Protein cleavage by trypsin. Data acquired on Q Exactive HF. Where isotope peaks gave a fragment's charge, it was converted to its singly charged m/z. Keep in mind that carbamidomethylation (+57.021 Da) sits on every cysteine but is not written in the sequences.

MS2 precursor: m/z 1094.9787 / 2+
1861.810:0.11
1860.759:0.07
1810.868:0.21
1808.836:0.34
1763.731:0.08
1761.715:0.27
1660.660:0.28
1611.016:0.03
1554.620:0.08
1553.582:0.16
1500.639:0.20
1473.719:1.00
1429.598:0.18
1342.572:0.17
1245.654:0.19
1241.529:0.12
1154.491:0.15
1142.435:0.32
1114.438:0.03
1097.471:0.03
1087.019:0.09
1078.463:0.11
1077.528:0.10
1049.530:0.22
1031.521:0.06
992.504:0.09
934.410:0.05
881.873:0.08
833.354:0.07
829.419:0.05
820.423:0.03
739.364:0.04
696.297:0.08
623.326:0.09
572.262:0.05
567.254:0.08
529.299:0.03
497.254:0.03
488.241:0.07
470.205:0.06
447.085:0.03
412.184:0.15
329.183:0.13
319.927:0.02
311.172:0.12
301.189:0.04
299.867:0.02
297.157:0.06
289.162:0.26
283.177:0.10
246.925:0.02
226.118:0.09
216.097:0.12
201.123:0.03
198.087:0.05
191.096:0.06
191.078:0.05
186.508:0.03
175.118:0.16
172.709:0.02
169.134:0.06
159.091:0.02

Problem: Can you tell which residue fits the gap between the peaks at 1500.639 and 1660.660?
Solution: The residue matching the gap of 160.021 is cysteine (C) with carbamidomethylation, residue mass 160.031.

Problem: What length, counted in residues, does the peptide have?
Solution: It contains 20 residues.

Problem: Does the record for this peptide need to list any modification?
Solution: Negative.

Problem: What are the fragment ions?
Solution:
- 175.118: y1 +R
- 289.162: y2 +N
- 567.254: y4 +YD
- 696.297: y5 +E
- 833.354: y6 +H
- 934.410: y7 +T
- 1097.471: y8 +Y
- 1154.491: y9 +G
- 1241.529: y10 +S
- 1342.572: y11 +T
- 1429.598: y12 +S
- 1500.639: y13 +A
- 1660.660: y14 +C
- 1761.715: y15 +T
- 1860.759: y16 +V
- 216.097: b3 +GGT
- 329.183: b4 +I
- 529.299: b6 +VT
- 198.087: b3-H2O
- 311.172: b4-H2O
- 301.189: a4

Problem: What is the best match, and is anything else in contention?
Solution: GGTIVTCASTSGYTHEYDNR [99%]

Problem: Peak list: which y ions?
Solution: y1, y2, y4, y5, y6, y7, y8, y9, y10, y11, y12, y13, y14, y15 and y16.